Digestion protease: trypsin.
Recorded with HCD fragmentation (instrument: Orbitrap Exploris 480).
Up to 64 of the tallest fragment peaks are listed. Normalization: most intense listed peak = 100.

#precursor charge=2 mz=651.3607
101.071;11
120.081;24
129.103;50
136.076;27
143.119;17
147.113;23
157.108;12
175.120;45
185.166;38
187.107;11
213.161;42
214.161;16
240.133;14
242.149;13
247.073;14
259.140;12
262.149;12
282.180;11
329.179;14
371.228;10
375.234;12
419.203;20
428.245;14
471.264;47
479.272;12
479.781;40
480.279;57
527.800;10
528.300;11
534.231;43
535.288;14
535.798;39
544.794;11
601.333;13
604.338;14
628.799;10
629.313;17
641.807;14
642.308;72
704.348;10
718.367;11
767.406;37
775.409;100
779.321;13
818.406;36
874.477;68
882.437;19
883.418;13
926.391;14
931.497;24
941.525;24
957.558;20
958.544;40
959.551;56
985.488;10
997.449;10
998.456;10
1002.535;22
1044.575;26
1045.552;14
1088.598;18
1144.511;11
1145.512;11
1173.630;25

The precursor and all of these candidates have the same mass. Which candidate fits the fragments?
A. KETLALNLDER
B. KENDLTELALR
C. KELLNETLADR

C, sequence KELLNETLADR. Matched ions (b and y): 3 for A, 3 for B and 9 for C.

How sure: confident
Fragment annotation: y1-H2O 157.108 | y1 175.120 | b2-H2O 240.133 | b3 371.228 | b8^2 471.264 | y6 704.348 | y7 818.406 | y8 931.497 | b8 941.525 | y9 1044.575 | y10 1173.630